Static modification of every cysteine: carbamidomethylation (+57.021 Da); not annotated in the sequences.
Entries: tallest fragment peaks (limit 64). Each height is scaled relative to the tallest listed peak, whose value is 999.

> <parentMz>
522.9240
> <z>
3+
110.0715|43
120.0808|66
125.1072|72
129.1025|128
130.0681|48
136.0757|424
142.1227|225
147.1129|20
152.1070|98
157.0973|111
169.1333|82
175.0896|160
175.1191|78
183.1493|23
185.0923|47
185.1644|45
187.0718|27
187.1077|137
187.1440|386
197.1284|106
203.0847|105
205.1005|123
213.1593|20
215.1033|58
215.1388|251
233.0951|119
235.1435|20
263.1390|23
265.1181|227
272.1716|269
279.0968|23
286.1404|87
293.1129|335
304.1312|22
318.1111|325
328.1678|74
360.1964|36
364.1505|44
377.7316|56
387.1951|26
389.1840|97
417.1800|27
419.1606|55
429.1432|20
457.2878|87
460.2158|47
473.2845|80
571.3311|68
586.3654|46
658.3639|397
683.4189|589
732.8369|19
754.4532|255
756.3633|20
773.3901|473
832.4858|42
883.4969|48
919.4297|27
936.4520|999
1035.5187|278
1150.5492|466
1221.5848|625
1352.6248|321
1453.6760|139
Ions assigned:
imm Y: 136.0757
MA-CO internal: 175.0896
y(1): 175.1191
AD internal: 187.0718
DV-CO internal: 187.1077
a(2): 187.1440
b(2)-H2O: 197.1284
MA internal: 203.0847
TM-CO internal: 205.1005
DV internal: 215.1033
b(2): 215.1388
TM internal: 233.0951
VY-CO internal: 235.1435
VY internal: 263.1390
y(2): 272.1716
YD internal: 279.0968
ADV internal: 286.1404
TMA internal: 304.1312
MAD internal: 318.1111
b(3)-H2O: 328.1678
y(7)^2: 387.1951
MADV internal: 417.1800
TMAD internal: 419.1606
y(4): 457.2878
y(8)-NH3^2: 460.2158
y(5): 571.3311
y(6): 658.3639
y(7)-NH3: 756.3633
y(7): 773.3901
y(8)-NH3: 919.4297
y(8): 936.4520
y(9): 1035.5187
y(10): 1150.5492
y(11): 1221.5848
y(12): 1352.6248
y(13): 1453.6760
Top hit: LTMADVYDSNGKPR
Estimated confidence: firm, 99%
Alternatives: none close
PTMs: none
Bonds covered: 12 of 13
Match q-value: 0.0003
Neutral mass: 1565.750 Da
Order not shown by the fragments: G11-K12

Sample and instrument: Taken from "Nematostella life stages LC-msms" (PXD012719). The biological material was derived from Nematostella vectensis. Protease: trypsin. Instrument of acquisition: Q Exactive. Charge deconvolution was applied to those fragments whose charge was readable.